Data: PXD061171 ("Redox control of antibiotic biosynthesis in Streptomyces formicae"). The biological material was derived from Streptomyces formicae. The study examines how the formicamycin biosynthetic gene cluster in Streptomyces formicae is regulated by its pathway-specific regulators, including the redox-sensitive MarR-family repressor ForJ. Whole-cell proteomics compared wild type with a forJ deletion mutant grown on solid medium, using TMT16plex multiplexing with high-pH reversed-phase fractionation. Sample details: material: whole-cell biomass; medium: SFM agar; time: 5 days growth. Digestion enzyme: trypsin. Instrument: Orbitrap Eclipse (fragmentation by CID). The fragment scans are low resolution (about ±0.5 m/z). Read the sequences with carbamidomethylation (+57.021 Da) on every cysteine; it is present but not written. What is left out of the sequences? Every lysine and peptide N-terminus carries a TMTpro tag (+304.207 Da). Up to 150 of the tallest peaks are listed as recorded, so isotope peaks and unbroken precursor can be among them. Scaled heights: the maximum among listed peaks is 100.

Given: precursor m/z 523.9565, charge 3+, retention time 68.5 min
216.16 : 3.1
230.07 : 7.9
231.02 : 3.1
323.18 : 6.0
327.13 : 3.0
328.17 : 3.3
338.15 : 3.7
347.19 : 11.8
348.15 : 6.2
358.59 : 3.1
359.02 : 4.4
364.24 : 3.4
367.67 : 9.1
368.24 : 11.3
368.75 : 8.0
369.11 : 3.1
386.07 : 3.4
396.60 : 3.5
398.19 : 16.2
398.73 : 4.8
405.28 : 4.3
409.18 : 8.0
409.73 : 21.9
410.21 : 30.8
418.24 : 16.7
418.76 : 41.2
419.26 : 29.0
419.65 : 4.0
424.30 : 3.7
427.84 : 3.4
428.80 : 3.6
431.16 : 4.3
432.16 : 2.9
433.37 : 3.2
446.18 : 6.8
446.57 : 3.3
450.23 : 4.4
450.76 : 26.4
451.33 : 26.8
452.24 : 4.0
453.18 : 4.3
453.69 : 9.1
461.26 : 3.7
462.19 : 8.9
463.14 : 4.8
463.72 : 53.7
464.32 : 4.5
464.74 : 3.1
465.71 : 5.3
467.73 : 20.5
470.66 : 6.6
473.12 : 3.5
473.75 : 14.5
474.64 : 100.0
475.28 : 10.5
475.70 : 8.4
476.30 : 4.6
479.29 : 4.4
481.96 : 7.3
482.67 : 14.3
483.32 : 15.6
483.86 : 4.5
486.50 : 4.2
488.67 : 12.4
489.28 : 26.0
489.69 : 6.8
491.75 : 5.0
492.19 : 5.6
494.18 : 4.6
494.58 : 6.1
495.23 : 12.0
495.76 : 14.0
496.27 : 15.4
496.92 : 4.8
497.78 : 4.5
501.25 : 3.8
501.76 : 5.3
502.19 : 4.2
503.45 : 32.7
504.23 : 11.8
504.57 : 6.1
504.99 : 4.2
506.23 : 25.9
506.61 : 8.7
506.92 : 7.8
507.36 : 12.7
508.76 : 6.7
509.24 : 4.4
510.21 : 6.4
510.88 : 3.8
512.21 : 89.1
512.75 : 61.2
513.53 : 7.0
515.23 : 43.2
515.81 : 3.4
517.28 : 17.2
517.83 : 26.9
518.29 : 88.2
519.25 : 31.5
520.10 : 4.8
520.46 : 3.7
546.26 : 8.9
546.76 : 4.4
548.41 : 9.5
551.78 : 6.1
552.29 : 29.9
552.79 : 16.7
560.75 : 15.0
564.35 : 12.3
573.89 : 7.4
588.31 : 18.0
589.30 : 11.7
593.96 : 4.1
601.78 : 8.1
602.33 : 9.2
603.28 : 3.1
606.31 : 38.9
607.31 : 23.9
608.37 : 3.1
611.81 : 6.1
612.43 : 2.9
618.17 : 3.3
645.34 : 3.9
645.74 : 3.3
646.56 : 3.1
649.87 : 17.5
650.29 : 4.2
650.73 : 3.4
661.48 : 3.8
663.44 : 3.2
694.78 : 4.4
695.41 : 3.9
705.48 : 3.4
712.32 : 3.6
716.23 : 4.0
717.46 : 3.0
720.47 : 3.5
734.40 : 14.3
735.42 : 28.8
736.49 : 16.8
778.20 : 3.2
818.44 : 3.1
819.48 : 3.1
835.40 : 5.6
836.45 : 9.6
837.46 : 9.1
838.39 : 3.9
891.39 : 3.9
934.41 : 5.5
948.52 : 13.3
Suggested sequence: LVAFTQSGDTAR (firm)
Modified residues: only the fixed ones | Chemical formula: C62[13C]7H113N17[15N]2O22 | Calculated monoisotopic mass: 1568.8483 Da | Precursor mass error: -0.4 ppm | Protein match: Pyruvate kinase (KY5_5549c, A0A291QGB3) | Position in protein: 373-384 | Taxon: Streptomyces formicae | Observed mass: 1568.848 Da | Specificity: one end was not made by the enzyme
Assigned peaks:
- y3, 347.19
- y7^2, 367.67
- b1 or y8^2, 418.24
- y4, 462.19
- a2, 489.28
- b2, 517.28
- parent-H2O^3, 518.29
- b3, 588.31
- y6, 606.31
- y7, 734.40
- b4, 735.42
- b4 M+1, 736.49
- y8, 835.40
- b5, 836.45